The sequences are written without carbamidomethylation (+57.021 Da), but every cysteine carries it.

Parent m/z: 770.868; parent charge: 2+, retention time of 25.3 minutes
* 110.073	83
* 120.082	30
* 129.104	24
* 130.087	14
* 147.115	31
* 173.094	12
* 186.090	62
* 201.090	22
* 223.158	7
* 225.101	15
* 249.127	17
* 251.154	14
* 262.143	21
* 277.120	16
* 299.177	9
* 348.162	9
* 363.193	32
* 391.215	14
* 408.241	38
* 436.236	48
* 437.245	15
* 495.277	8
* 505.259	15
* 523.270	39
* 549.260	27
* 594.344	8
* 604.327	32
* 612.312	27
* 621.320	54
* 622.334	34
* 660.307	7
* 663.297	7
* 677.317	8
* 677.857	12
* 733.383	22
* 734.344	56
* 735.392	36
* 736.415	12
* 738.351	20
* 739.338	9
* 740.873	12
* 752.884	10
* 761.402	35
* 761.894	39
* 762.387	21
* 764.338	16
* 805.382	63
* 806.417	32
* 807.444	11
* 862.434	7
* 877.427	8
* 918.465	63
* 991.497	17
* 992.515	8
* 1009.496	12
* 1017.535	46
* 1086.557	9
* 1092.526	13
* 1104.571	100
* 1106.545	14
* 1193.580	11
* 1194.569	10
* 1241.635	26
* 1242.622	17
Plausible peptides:
1. AEFTTNLTEEEEK (highly likely, 85%)
2. none of these (less likely, 15%)
Modifications: none; Calculated monoisotopic mass: 1539.6940 Da; Bonds covered: 7 of 12; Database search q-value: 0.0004; Protein match: Myosin-9 (MYH9, P35579); Residues: 1002-1014; Species: Homo sapiens; Neutral mass: 1539.721 Da; Specificity: one end was not made by the enzyme
Matched peaks: y1 = 147.115; y5 = 663.297; y6 = 764.338; y7 = 877.427; y9 = 1092.526; y10 = 1193.580; b2 = 201.090; b3 = 348.162; y1-18 = 129.104; y1-17 = 130.087; a2 = 173.094; immonium F = 120.082

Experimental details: Taxon: Homo sapiens. Sample conditions: strain: HK-2; material: cells; treatment: sodium oxalate. Protein cleavage by trypsin. Instrument = Q Exactive; fragmentation = HCD.